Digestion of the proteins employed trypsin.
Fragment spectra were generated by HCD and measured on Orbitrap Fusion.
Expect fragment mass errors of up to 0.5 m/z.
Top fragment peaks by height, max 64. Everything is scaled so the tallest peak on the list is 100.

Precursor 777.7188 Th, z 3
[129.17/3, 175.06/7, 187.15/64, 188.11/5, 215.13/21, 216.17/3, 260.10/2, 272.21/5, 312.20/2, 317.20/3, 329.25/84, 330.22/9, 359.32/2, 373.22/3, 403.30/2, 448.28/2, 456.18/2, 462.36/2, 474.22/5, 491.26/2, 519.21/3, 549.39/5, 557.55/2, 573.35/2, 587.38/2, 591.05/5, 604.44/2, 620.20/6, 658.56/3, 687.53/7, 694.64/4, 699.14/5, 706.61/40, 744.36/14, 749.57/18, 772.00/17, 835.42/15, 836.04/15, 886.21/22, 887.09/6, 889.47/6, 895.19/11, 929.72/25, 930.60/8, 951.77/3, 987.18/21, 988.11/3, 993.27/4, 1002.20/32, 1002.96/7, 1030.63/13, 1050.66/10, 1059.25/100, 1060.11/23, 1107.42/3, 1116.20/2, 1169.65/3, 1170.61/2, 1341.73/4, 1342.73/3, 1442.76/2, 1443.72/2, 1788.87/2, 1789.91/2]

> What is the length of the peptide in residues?
Residue count: 22.

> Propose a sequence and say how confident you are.
#1 TLGSDSTGDTSEKELLRPDPGR (confidence 0.99)

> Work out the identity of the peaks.
175.06	y(1)
329.25	y(3)
462.36	y(8)²⁺
699.14	y(12)²⁺
749.57	y(13)²⁺
835.42	y(15)²⁺
557.55	y(15)³⁺
886.21	y(16)²⁺
929.72	y(17)²⁺
620.20	y(17)³⁺
987.18	y(18)²⁺
658.56	y(18)³⁺
1030.63	y(19)²⁺
687.53	y(19)³⁺
1059.25	y(20)²⁺
706.61	y(20)³⁺
744.36	y(21)³⁺
215.13	b(2)
272.21	b(3)
359.32	b(4)
474.22	b(5)
1002.20	b(19)²⁺
1050.66	b(20)²⁺
312.20	y(3)-NH3
187.15	a(2)
772.00	parent-H2O³⁺

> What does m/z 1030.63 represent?
The identity of the m/z 1030.63 peak is y(19)²⁺: the last 19 residues (SDSTGDTSEKELLRPDPGR), charge 2+.

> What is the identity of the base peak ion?
m/z 1059.25 is labelled y(20)²⁺, which refers to the last 20 residues (GSDSTGDTSEKELLRPDPGR), charge 2+.

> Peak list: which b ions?
b2, b3, b4, b5, b19 and b20.